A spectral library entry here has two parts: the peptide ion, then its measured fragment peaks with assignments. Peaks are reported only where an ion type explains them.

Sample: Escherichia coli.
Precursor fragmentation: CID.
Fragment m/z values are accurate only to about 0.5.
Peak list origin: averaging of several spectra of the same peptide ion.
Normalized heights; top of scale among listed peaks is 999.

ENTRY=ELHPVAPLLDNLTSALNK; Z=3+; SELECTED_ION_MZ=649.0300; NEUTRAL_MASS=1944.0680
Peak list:
	445.3/355 [y(4)]
	485.8/487 [b(9)^2+]
	532.3/964 [y(5)]
	600.5/999 [b(11)^2+]
	616.3/298 [y(6)-NH3]
	657.1/553 [b(12)^2+]
	707.6/813 [b(13)^2+]
	751.2/331 [b(14)^2+]
	786.6/462 [b(15)^2+]
	843.1/869 [b(16)^2+]
	857.5/678 [b(8)]
	858.5/480 [b(8) 13C]
	891.2/270 [b(17)-H2O^2+]
	900.2/422 [b(17)^2+]
	975.5/278 [y(9)]
Posterior probability: 99%

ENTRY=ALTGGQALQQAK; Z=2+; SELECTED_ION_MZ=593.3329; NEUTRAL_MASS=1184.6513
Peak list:
	218.2/32 [y(2)]
	286.2/35 [b(3)]
	346.3/117 [y(3)]
	456.3/32 [y(4)-H2O]
	457.3/50 [y(4)-NH3]
	474.3/254 [y(4)]
	475.4/43 [y(4) 13C]
	501.4/747 [y(10)^2+]
	510.2/81 [b(6)-H2O]
	528.3/73 [b(6)]
	557.8/34 [y(11)^2+]
	581.3/53 [b(7)-H2O]
	584.5/999 [precursor-H2O^2+]
	658.4/207 [y(6)]
	659.5/55 [y(6) 13C]
	694.4/102 [b(8)-H2O]
	712.3/98 [b(8)]
	786.4/65 [y(7)]
	822.4/46 [b(9)-H2O]
	840.3/86 [b(9)]
	843.4/106 [y(8)]
	900.4/190 [y(9)]
	901.5/64 [y(9) 13C]
	968.4/62 [b(10)]
	1001.5/121 [y(10)]
	1002.5/51 [y(10) 13C]
	1021.4/46 [b(11)-H2O]
	1039.4/130 [b(11)]
	1040.5/56 [b(11) 13C]
Posterior probability: 99%

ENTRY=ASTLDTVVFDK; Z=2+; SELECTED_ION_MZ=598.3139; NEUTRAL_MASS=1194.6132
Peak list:
	355.3/20 [b(4)-H2O]
	409.3/101 [y(3)]
	508.2/101 [y(4)]
	509.2/18 [y(4) 13C]
	510.4/999 [y(9)-H2O^2+]
	519.3/68 [y(9)^2+]
	571.4/59 [b(6)-H2O]
	607.3/28 [y(5)]
	670.4/25 [b(7)-H2O]
	688.2/27 [b(7)]
	708.4/87 [y(6)]
	709.4/27 [y(6) 13C]
	769.4/34 [b(8)-H2O]
	787.5/31 [b(8)]
	823.4/250 [y(7)]
	824.4/65 [y(7) 13C]
	936.5/76 [y(8)]
	937.5/30 [y(8) 13C]
	1037.5/55 [y(9)]
	1038.5/18 [y(9) 13C]
Posterior probability: 99%

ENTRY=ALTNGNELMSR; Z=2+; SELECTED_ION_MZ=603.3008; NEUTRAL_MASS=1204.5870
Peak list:
	262.3/224 [y(2)]
	286.2/52 [b(3)]
	393.3/268 [y(3)]
	502.4/600 [y(9)-H2O^2+]
	506.2/175 [y(4)]
	511.2/819 [y(9)^2+]
	571.4/85 [b(6)]
	594.3/999 [precursor-H2O^2+]
	635.3/114 [y(5)]
	683.3/66 [b(7)-NH3]
	749.3/107 [y(6)]
	795.5/65 [b(8)-H2O]
	796.3/74 [b(8)-NH3]
	806.3/277 [y(7)]
	807.4/48 [y(7) 13C]
	813.4/46 [b(8)]
	920.5/316 [y(8)]
	926.4/70 [b(9)-H2O]
	944.3/54 [b(9)]
	1004.4/137 [y(9)-NH3]
	1021.4/315 [y(9)]
	1022.4/50 [y(9) 13C]
Posterior probability: 99%